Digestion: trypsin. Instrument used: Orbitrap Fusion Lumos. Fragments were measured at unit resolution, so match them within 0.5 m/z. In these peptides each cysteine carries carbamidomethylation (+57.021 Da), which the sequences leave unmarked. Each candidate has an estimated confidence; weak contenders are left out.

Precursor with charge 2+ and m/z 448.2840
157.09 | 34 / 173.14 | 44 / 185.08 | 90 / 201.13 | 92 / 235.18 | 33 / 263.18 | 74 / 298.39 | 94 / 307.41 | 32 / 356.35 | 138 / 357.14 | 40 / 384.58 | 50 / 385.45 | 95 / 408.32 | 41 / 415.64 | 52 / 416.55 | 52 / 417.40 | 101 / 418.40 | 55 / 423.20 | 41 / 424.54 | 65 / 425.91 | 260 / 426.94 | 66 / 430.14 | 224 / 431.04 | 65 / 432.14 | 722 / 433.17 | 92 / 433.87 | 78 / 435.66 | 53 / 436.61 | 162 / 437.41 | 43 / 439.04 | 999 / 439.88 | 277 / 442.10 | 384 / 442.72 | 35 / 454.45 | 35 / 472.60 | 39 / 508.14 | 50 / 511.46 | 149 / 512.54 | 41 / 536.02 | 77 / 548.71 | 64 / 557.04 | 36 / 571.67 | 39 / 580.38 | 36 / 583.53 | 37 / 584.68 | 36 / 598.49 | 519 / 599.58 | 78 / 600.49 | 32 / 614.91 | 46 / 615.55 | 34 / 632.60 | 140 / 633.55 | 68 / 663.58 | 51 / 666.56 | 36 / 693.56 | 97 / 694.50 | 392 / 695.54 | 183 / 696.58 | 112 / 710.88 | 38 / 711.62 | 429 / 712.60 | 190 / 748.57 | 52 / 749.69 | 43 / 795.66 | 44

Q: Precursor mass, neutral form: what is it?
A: 894.553 Da, i.e. (m/z − 1.00728) × 2.

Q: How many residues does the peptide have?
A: A total of 9 residues.

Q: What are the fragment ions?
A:
| m/z | ion |
|---|---|
| 439.04 | precursor-H2O(2+) |
| 598.49 | y6 |
| 711.62 | y7 |
| 694.50 | y7-NH3 |
| 442.10 | b5 |
| 712.60 | y7 M+1 |
| 695.54 | y7-NH3 M+1 |
| 511.46 | y5 |
| 356.35 | y7(2+) |
| 693.56 | y7-H2O |
| 385.45 | b4 |
| 298.39 | b3 |
| 185.08 | b2 |
| 599.58 | y6 M+1 |
| 512.54 | y5 M+1 |
| 580.38 | y6-H2O |
| 454.45 | y4 |

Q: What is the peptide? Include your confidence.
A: ALISGPPIK - secure, 99%